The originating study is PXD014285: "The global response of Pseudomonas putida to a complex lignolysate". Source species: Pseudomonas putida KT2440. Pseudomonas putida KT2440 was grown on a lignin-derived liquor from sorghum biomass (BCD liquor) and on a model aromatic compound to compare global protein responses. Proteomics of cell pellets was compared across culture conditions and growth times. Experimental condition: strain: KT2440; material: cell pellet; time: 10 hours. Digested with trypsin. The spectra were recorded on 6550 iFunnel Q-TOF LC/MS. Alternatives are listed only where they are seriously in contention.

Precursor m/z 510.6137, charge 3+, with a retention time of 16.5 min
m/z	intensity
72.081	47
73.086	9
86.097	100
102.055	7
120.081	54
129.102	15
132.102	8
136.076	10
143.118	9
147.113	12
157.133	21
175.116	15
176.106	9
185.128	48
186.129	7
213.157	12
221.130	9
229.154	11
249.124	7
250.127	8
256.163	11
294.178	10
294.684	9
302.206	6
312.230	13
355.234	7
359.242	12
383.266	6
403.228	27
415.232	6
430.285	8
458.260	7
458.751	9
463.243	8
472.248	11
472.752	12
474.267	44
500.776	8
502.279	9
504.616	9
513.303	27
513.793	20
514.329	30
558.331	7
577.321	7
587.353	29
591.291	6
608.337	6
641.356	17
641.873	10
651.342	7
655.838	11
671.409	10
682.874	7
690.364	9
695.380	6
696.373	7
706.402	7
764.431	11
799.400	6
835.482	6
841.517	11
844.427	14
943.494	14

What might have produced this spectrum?
FTKPPTGDVLAIDR
Probability: 99%

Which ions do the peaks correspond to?
175.116 = y1, 403.228 = y3, 587.353 = y5, 294.178 = y5 2+, 577.321 = y11 2+, 641.356 = y12 2+, 249.124 = b2, 474.267 = b4, 844.427 = b8, 943.494 = b9, 472.248 = b9 2+, 682.874 = y13-H2O 2+, 463.243 = b9-H2O 2+, 221.130 = a2, 504.616 = parent-H2O 3+, 157.133 = LA-CO internal, 185.128 = LA internal, 213.157 = VL internal, 72.081 = imm(V), 86.097 = imm(L/I), 120.081 = imm(F), 73.086 = imm(V) isotope, 186.129 = LA internal isotope, 472.752 = b9 2+ isotope